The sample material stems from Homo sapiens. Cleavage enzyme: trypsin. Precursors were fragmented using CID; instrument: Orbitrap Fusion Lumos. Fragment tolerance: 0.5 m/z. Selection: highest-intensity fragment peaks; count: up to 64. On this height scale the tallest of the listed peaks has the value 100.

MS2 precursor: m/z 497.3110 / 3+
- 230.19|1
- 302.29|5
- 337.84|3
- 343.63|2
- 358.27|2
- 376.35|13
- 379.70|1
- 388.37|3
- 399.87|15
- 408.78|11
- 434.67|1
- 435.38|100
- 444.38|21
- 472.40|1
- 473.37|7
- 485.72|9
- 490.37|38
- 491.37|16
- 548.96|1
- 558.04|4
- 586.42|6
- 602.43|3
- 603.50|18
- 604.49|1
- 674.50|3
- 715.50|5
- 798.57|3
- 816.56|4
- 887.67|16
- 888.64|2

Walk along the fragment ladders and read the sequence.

The precursor ion (m/z 497.3110, charge 3+) has a neutral mass of 1488.911 Da.

y series, C-terminal end first, starting from the mass of water plus a proton (19.018):
y1 376.35: +357.33 = K(+229.16)
y2 490.37: +114.02 = N
y3 603.50: +113.13 = L/I
y4 674.50: +71.00 = A
How far from the last y ion to MH+? 815.42 = an unassigned stretch

b ions read from the N-terminal end; the starting point is a proton (1.007):
b? 602.43: +601.42 = a gap consistent with W + W, after taking off the terminal +229.16
b? 715.50: +113.07 = L/I
b? 816.56: +101.06 = T
b? 887.67: +71.11 = A
Mass difference, last b ion to MH+ minus H2O: 584.24 = an unassigned stretch

Together the steps give <gap 601.42>LTALNK[TMT6plex], with each open stretch written as its mass. Any L could be I.

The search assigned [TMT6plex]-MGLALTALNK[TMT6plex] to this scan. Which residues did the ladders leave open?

601.42: [TMT6plex]-MGLA, 601.346 by calculation
Whole peptide: calculated 1488.910 Da, measured 1488.911.

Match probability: 99%
Fragment ions: y1 = 376.35 | y2 = 490.37 | y3 = 603.50 | y3++ = 302.29 | y4 = 674.50 | y4++ = 337.84 | y5++ = 388.37 | b4 = 602.43 | b5 = 715.50 | b6 = 816.56 | b6++ = 408.78 | b7 = 887.67 | b7++ = 444.38 | b9++ = 558.04 | y2-H2O = 472.40 | y2-NH3 = 473.37 | y3-NH3 = 586.42 | b6-H2O = 798.57 | b6-H2O++ = 399.87 | b7-H2O++ = 435.38 | y2 isotope = 491.37 | y3 isotope = 604.49